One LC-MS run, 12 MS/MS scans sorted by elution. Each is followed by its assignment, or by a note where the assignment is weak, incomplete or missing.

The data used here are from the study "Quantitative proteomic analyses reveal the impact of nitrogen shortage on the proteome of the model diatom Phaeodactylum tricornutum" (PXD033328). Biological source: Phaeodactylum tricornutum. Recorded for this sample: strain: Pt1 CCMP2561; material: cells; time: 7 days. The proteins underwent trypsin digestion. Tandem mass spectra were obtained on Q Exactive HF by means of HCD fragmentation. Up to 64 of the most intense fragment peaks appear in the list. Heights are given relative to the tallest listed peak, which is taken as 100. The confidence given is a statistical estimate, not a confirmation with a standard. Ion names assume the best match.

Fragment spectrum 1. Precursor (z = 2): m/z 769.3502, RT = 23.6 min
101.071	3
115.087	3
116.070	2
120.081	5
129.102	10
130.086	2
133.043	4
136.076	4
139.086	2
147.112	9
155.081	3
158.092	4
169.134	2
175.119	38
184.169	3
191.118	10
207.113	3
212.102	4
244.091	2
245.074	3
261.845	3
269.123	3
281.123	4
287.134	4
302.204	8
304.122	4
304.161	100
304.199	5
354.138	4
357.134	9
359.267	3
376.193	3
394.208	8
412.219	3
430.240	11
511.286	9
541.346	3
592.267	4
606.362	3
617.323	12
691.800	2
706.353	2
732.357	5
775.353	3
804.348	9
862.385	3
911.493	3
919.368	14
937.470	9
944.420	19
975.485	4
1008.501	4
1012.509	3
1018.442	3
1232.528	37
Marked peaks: 175.12 -> y1 +R, 304.16 -> y2 +E, 617.32 -> y5 +VVD, 732.36 -> y6 +D, 944.42 -> y8 +PD, 592.27 -> b5, 804.35 -> b7 +PD, 919.37 -> b8 +D, 1018.44 -> b9 +V, 1232.53 -> b11 +VD, 158.09 -> y1-NH3, 287.13 -> y2-NH3, 191.12 -> a2, 245.07 -> internal DE, 120.08 -> F immonium, 133.04 -> C(cam) immonium
Best hit: AFC[Carbamidomethyl]GRPDDVVDER as its M+2 isotope
Conf.: confident
Intensity explained: 62%
Protein match: Uncharacterized protein (PHATRDRAFT_42689, B7FP70)
Protein positions: 1519-1531

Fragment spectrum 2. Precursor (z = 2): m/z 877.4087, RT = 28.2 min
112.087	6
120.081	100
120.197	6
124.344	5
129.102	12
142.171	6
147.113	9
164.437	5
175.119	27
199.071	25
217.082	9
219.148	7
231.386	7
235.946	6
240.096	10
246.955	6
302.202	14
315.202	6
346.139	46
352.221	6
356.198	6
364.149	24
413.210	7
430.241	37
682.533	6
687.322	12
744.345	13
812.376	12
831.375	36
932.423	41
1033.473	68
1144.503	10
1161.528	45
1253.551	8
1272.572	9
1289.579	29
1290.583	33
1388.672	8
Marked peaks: 175.12 -> y1 +R, 430.24 -> y4 +PSA, 687.32 -> y6 +PC[Carbamidomethyl], 744.35 -> y7 +G, 831.38 -> y8 +S, 932.42 -> y9 +T, 1033.47 -> y10 +T, 1161.53 -> y11 +Q, 1289.58 -> y12 +Q, 217.08 -> b2 +ES, 364.15 -> b3 +F, 413.21 -> y4-NH3, 1144.50 -> y11-NH3, 1272.57 -> y12-NH3, 199.07 -> b2-H2O, 346.14 -> b3-H2O, 112.09 -> R-NH3 immonium, 120.08 -> F immonium, 1290.58 -> y12 M+1
Best hit: ESFVQQTTSGPC[Carbamidomethyl]PSAR as its M+2 isotope
Conf.: confident
Intensity explained: 80%
Protein match: Kelch repeat protein (PTTT1_LOCUS42224, A0A8J9XAU0)
Protein positions: 187-202

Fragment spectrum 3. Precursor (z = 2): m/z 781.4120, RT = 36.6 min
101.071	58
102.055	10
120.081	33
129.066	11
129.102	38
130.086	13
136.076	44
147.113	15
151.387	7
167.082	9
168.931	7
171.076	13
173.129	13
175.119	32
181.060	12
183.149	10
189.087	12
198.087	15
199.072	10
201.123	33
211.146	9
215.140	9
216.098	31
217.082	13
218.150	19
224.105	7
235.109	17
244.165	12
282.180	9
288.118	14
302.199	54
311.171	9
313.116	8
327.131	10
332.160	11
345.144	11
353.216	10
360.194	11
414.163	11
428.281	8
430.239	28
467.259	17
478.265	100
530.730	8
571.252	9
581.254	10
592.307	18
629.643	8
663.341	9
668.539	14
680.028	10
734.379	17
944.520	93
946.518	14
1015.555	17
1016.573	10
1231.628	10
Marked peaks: 147.11 -> y1 +K, 218.15 -> y2 +A, 478.27 -> y4 +PY, 592.31 -> y5 +N, 663.34 -> y6 +A, 734.38 -> y7 +A, 944.52 -> y9 +PL, 1015.56 -> y10 +A, 1231.63 -> y12 +SE, 201.12 -> b2 +LS, 129.10 -> y1-H2O, 130.09 -> y1-NH3, 311.17 -> b3-H2O, 173.13 -> a2, 282.18 -> internal APL, 288.12 -> internal SEA, 332.16 -> internal PYA, 353.22 -> internal APLA, 467.26 -> internal PLAAN, 101.07 -> Q immonium, 102.06 -> E immonium, 136.08 -> Y immonium
Best hit: LSQSEAPLAANPYAK as its M+2 isotope
Conf.: confident
Intensity explained: 54%
Protein match: BRCT domain-containing protein (PTTT1_LOCUS44557, A0A8J9X8T1)
Protein positions: 302-316

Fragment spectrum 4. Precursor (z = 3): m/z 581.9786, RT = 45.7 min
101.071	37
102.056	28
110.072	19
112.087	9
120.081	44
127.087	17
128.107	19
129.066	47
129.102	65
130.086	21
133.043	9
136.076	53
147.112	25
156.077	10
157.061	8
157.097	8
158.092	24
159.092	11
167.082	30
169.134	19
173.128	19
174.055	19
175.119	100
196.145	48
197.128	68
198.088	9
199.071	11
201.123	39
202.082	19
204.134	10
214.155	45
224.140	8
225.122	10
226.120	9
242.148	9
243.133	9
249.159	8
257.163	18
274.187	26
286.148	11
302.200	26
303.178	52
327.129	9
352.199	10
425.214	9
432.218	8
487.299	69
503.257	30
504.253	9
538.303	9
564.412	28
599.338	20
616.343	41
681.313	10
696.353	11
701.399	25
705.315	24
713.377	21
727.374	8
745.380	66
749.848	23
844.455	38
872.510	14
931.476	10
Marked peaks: 175.12 -> y1 +R, 274.19 -> y2 +V, 487.30 -> y5 +GGV, 616.34 -> y6 +E, 745.38 -> y7 +E, 844.46 -> y8 +V, 931.48 -> y9 +S, 599.34 -> b5, 713.38 -> b6 +N, 158.09 -> y1-NH3, 257.16 -> y2-NH3, 727.37 -> y7-H2O, 226.12 -> b2-H2O, 696.35 -> b6-NH3, 102.06 -> E immonium, 112.09 -> R-NH3 immonium
Best hit: DKLELNPSVEEGGVVR as its M+3 isotope
Conf.: confident
Intensity explained: 32%

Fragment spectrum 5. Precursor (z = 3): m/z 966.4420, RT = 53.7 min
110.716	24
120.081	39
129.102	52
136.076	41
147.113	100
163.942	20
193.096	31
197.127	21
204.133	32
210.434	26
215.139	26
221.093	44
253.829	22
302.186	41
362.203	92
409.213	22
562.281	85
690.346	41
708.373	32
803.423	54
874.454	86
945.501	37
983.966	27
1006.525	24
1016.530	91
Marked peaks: 147.11 -> y1 +K, 362.20 -> y3 +TN, 562.28 -> y5 +AE, 690.35 -> y6 +Q, 803.42 -> y7 +L, 874.45 -> y8 +A, 945.50 -> y9 +A, 1016.53 -> y10 +A, 129.10 -> y1-H2O, 120.08 -> F immonium
Best hit: QEEFNNM[Oxidation]ALSQGGSEGNAAAALQAETNK as its M+1 isotope
Conf.: probable
Intensity explained: 61%
Protein match: V-type proton ATPase subunit G (PHATR_44050, B5Y573)
Protein positions: 52-79

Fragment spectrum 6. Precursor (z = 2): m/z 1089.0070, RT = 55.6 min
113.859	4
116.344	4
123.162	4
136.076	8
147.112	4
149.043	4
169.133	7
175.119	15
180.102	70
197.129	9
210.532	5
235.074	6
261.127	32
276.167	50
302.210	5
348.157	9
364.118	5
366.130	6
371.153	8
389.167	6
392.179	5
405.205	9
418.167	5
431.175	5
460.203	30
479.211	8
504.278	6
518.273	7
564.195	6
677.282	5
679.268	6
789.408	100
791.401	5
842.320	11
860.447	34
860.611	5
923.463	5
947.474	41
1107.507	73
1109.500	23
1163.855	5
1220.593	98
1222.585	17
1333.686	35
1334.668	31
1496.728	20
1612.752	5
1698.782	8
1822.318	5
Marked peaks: 175.12 -> y1 +R, 276.17 -> y2 +T, 405.21 -> y3 +E, 504.28 -> y4 +V, 789.41 -> y7 +PST, 860.45 -> y8 +A, 947.47 -> y9 +S, 1107.51 -> y10 +C[Carbamidomethyl], 1220.59 -> y11 +I, 1333.69 -> y12 +I, 1496.73 -> y13 +Y, 1698.78 -> y15 +SD, 261.13 -> b2 +LM[Oxidation], 348.16 -> b3 +S, 679.27 -> b6 +ESD, 842.32 -> b7 +Y, 197.13 -> b2-CH4SO, 235.07 -> internal M[Oxidation]S, 364.12 -> internal M[Oxidation]SE, 366.13 -> internal SDY, 392.18 -> internal DYI, 479.21 -> internal SDYI, 136.08 -> Y immonium
Best hit: LM[Oxidation]SESDYIIC[Carbamidomethyl]SAPSTVETR as its M+2 isotope
Conf.: confident
Intensity explained: 68%
Protein match: 2-hydroxyacid dehydrogenase (PHATRDRAFT_48946, B7G8Z0)
Protein positions: 289-307

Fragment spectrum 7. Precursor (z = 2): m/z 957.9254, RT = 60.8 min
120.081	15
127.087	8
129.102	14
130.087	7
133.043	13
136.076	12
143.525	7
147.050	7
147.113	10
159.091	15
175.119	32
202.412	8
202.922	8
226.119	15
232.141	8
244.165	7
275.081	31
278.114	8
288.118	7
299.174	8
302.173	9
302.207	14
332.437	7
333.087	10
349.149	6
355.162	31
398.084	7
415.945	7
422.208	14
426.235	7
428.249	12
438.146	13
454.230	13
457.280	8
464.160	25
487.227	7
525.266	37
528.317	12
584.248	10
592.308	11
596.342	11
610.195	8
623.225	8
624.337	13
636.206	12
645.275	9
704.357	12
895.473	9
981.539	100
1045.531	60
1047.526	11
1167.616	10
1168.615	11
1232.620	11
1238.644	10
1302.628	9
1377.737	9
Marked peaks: 147.11 -> y1 +K, 422.21 -> y4 +M[Oxidation]GA, 592.31 -> y6 +AV, 1045.53 -> y11, 333.09 -> b3 +GDC[Carbamidomethyl], 610.20 -> b5 +NY, 129.10 -> y1-H2O, 130.09 -> y1-NH3, 457.28 -> y5-CH4SO, 528.32 -> y6-CH4SO, 981.54 -> y11-CH4SO, 1167.62 -> y12-CH4SO, 133.04 -> C(cam) immonium, 136.08 -> Y immonium, 159.09 -> W immonium, 1168.62 -> y12-CH4SO M+1
Best hit: GDC[Carbamidomethyl]NYAWPGAEVAVM[Oxidation]GAK as its M+3 isotope
Conf.: probable
Intensity explained: 39%
Protein match: Propionyl-CoA carboxylase beta chain, mitochondrial (PHATRDRAFT_45886, B7FZ17)
Protein positions: 492-509

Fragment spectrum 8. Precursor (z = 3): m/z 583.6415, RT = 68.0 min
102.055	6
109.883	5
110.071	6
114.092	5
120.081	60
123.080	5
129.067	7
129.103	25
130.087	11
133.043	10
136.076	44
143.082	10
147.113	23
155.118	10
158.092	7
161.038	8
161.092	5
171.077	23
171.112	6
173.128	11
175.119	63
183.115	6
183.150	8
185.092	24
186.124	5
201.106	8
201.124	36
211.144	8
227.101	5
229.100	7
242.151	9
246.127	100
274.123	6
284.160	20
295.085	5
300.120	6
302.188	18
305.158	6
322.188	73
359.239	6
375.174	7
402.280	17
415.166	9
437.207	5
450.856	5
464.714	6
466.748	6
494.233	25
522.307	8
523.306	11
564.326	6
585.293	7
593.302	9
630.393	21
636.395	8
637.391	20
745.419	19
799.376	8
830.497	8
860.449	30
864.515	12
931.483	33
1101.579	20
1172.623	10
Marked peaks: 175.12 -> y1 +R, 402.28 -> y3 +VK, 630.39 -> y5 +LD, 745.42 -> y6 +D, 860.45 -> y7 +D, 931.48 -> y8 +A, 1101.58 -> y10 +GL, 1172.62 -> y11 +A, 274.12 -> b2 +C[Carbamidomethyl]I, 375.17 -> b3 +T, 158.09 -> y1-NH3, 133.04 -> a1, 246.13 -> a2, 242.15 -> internal AGL
Best hit: C[Carbamidomethyl]ITTVAGLADDLDVKR as its M+2 isotope
Conf.: confident
Intensity explained: 35%
Protein match: SUI1 domain-containing protein (PTTT1_LOCUS12982, A0A8J9S3A0)
Protein positions: 51-66

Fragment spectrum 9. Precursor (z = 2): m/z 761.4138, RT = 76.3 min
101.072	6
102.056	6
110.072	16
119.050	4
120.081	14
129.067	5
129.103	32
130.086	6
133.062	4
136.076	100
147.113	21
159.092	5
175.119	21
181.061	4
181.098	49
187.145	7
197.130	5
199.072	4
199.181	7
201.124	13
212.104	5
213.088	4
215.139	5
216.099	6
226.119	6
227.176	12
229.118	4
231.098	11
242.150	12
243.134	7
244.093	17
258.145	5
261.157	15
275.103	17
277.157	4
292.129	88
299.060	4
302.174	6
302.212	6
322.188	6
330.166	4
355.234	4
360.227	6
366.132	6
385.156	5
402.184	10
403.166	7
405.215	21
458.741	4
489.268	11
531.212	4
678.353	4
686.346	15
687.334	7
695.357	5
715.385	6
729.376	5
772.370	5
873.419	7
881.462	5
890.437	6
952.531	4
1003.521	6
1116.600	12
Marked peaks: 147.11 -> y1 +K, 261.16 -> y2 +N, 360.23 -> y3 +V, 489.27 -> y4 +E, 890.44 -> y7 +QC[Carbamidomethyl]L, 1003.52 -> y8 +I, 1116.60 -> y9 +L, 292.13 -> b2 +YQ, 405.22 -> b3 +I, 129.10 -> y1-H2O, 130.09 -> y1-NH3, 873.42 -> y7-NH3, 275.10 -> b2-NH3, 199.18 -> internal IL-CO, 201.12 -> internal EV-CO, 215.14 -> internal LE-CO, 227.18 -> internal IL, 229.12 -> internal EV, 242.15 -> internal QI, 243.13 -> internal LE, 355.23 -> internal QIL, 385.16 -> internal C[Carbamidomethyl]LE-H2O, 402.18 -> internal IQC[Carbamidomethyl], 403.17 -> internal C[Carbamidomethyl]LE, 101.07 -> Q immonium, 102.06 -> E immonium, 136.08 -> Y immonium
Best hit: YQILIQC[Carbamidomethyl]LEVNK as its M+1 isotope
Conf.: confident
Intensity explained: 60%
Protein match: Uncharacterized protein (PTTT1_LOCUS42390, A0A8J9T3K4)
Protein positions: 114-125

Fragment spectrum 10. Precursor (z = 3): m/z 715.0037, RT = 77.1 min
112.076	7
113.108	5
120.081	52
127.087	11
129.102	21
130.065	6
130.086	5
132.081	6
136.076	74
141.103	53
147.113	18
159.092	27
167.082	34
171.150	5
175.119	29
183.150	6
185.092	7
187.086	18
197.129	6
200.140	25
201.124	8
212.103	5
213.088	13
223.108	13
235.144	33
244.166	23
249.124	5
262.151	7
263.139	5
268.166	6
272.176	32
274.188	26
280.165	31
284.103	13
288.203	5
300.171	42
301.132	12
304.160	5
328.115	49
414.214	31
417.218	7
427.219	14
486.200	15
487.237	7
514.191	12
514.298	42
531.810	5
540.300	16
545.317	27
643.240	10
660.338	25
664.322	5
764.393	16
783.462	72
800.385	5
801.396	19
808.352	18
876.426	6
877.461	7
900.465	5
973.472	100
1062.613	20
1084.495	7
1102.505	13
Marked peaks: 175.12 -> y1 +R, 417.22 -> y4 +GNA, 545.32 -> y5 +K, 660.34 -> y6 +D, 876.43 -> y8 +TD, 973.47 -> y9 +P, 487.24 -> y9(2+), 1102.51 -> y10 +E, 808.35 -> y14(2+), 300.17 -> b2 +LW, 414.21 -> b3 +N, 1084.50 -> y10-H2O, 272.18 -> a2, 328.12 -> internal PDD, 514.19 -> internal PDDW, 643.24 -> internal PDDWE, 159.09 -> W immonium
Best hit: LWNIPDDWEPTDDKGNAR as its M+1 isotope
Conf.: confident
Intensity explained: 35%
Protein match: Coronin (PTTT1_LOCUS38419, A0A8J9SC02)
Protein positions: 86-103

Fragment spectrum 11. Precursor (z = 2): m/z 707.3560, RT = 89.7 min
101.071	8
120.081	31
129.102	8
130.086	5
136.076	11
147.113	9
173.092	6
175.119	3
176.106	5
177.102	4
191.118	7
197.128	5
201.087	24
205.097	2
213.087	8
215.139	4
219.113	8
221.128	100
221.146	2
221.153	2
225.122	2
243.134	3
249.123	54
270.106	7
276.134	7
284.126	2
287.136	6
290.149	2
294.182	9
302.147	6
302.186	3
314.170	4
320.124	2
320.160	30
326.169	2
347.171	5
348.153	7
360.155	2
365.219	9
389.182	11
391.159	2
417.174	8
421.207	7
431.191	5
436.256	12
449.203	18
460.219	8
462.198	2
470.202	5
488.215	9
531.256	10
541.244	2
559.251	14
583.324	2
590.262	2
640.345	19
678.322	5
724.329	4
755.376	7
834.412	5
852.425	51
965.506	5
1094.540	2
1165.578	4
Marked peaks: 147.11 -> y1 +K, 294.18 -> y2 +F, 365.22 -> y3 +A, 436.26 -> y4 +A, 583.32 -> y5 +F, 640.35 -> y6 +G, 755.38 -> y7 +N[Deamidated], 852.43 -> y8 +P, 965.51 -> y9 +I, 1165.58 -> y11 +AE, 249.12 -> b2 +TF, 320.16 -> b3 +A, 449.20 -> b4 +E, 129.10 -> y1-H2O, 130.09 -> y1-NH3, 302.15 -> b3-H2O, 431.19 -> b4-H2O, 221.13 -> a2, 421.21 -> a4, 173.09 -> internal AE-CO, 177.10 -> internal GF-CO, 191.12 -> internal FA-CO, 201.09 -> internal AE, 205.10 -> internal GF, 213.09 -> internal PN[Deamidated], 215.14 -> internal EI-CO, 219.11 -> internal FA, 225.12 -> internal EI-H2O, 243.13 -> internal EI, 270.11 -> internal PN[Deamidated]G, 276.13 -> internal GFA, 290.15 -> internal FAA, 314.17 -> internal AEI, 320.12 -> internal N[Deamidated]GF, 326.17 -> internal IPN[Deamidated], 347.17 -> internal GFAA, 348.15 -> internal FAE, 391.16 -> internal N[Deamidated]GFA, 417.17 -> internal PN[Deamidated]GF, 488.22 -> internal PN[Deamidated]GFA, 559.25 -> internal PN[Deamidated]GFAA, 120.08 -> F immonium
Best hit: TFAEIPN[Deamidated]GFAAFK
Conf.: confident
Intensity explained: 84%

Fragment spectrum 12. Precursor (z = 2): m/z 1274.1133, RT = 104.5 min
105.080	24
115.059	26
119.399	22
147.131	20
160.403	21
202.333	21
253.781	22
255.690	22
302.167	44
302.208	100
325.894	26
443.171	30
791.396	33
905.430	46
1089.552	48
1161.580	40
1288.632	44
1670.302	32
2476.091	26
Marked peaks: 791.40 -> y7, 905.43 -> y8 +N, 1089.55 -> y10 +AI, 1288.63 -> y12 +QA
Best hit: SPSTLSQEDAELQAAINASLEESR as its M+1 isotope
Conf.: possible